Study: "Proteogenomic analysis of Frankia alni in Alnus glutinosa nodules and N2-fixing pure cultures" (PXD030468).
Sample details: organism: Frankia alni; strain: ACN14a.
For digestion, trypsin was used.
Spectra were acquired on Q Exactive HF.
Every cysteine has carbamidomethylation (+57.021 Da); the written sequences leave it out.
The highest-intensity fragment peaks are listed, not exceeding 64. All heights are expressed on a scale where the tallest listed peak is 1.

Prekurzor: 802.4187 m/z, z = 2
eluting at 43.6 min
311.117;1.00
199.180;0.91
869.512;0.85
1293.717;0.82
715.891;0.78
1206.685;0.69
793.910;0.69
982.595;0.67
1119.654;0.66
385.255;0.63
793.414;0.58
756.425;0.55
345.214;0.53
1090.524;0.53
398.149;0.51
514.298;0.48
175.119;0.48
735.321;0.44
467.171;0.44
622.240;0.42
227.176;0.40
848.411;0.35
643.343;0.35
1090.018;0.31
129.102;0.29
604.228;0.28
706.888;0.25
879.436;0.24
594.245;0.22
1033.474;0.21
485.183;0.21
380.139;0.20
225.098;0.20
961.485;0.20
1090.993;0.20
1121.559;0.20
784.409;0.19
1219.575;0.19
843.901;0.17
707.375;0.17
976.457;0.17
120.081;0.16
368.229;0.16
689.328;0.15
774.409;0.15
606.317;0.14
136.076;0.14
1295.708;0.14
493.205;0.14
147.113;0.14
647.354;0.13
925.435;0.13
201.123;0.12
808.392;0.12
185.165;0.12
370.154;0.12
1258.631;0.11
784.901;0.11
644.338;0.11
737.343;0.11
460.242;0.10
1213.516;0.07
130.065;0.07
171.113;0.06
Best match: (ac)-MHSSHLLLEEPIR 0.99
Chemical formula: C70H114N20O21S | Calculated monoisotopic mass: 1602.8188 Da | Share of listed intensity explained: 73% | Bond coverage: 11 of 12 | Observed mass: 1602.823 Da
Identified fragments: [(175.12, "y1"), (199.18, "int(LL-CO)"), (225.10, "int(HS)"), (227.18, "int(LL)"), (311.12, "b2"), (368.23, "y3-NH3"), (370.15, "a3"), (380.14, "b3-H2O"), (385.26, "y3"), (398.15, "b3"), (467.17, "b4-H2O"), (485.18, "b4"), (514.30, "y4"), (594.25, "a5"), (604.23, "b5-H2O"), (622.24, "b5"), (643.34, "y5"), (706.89, "y12-H2O^2"), (707.38, "y12-NH3^2"), (715.89, "y12^2"), (735.32, "b6"), (756.43, "y6"), (793.41, "parent-H2O^2"), (793.91, "parent-NH3^2"), (848.41, "b7"), (869.51, "y7"), (961.49, "b8"), (982.60, "y8"), (1119.65, "y9"), (1206.69, "y10"), (1219.58, "b10"), (1293.72, "y11")]